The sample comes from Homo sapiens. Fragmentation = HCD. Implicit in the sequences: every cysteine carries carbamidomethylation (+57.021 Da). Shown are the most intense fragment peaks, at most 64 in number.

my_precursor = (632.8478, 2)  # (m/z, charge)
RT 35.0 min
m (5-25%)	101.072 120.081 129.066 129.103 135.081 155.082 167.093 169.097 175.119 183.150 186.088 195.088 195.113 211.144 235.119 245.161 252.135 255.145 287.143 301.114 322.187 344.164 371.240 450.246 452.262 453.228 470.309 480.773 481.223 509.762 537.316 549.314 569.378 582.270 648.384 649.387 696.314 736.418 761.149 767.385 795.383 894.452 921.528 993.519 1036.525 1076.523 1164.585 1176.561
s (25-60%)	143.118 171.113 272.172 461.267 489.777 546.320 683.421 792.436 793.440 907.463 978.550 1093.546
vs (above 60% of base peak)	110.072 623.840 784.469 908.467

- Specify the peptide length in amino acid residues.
  11 amino acid residues.

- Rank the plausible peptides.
  [+42.0106]-MIGHTNVVVPR
Reliability: very strong

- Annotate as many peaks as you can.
  110.072 imm. H | 143.118 IG-CO internal | 167.093 GH-CO internal | 171.113 IG internal | 175.119 y1 | 195.088 GH internal | 255.145 y2-NH3 | 272.172 y2 | 287.143 b2 | 344.164 b3 | 371.240 y3 | 452.262 y8-H2O^2 | 453.228 a4 | 461.267 y8^2 | 470.309 y4 | 480.773 y9-H2O^2 | 481.223 b4 | 489.777 y9^2 | 537.316 y10-H2O^2 | 546.320 y10^2 | 569.378 y5 | 582.270 b5 | 623.840 precursor-H2O^2 | 683.421 y6 | 696.314 b6 | 767.385 a7 | 784.469 y7 | 795.383 b7 | 894.452 b8 | 921.528 y8 | 978.550 y9 | 993.519 b9